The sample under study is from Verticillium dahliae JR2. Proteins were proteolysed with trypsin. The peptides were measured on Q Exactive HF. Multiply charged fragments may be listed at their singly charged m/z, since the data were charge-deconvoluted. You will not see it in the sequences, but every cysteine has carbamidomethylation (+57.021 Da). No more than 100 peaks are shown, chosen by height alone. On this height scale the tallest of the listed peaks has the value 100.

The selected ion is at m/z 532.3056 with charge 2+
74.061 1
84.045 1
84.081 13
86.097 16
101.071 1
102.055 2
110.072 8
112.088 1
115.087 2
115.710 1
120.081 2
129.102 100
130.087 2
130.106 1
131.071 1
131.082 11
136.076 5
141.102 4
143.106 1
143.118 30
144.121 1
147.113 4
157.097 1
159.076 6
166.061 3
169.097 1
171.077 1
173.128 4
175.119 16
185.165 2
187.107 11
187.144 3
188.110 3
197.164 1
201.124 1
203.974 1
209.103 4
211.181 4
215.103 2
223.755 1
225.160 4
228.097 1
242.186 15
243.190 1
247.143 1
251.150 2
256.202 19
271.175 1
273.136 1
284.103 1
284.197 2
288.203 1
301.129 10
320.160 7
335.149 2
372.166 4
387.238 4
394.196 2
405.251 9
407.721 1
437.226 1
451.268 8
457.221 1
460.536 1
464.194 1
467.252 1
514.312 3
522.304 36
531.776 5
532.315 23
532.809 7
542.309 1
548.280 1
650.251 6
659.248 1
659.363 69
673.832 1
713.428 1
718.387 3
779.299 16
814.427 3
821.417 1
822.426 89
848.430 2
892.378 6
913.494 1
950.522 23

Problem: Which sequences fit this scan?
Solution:
1. LKYHAYLR | almost certain

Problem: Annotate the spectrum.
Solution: imm K-17 at 84.081, imm L/I at 86.097, imm H at 110.072, imm R-17 at 112.088, imm Y at 136.076, y1 at 175.119, int HA at 209.103, b2-17 at 225.160, b2 at 242.186, b2 isotope at 243.190, y2-17 at 271.175, int YH-28 at 273.136, y2 at 288.203, int YH at 301.129, int YHA at 372.166, b3-18 at 387.238, b3 at 405.251, y3 at 451.268, y7-17^2 at 467.252, a4 at 514.312, y4 at 522.304, b4 at 542.309, y5 at 659.363, y6 at 822.426, y7 at 950.522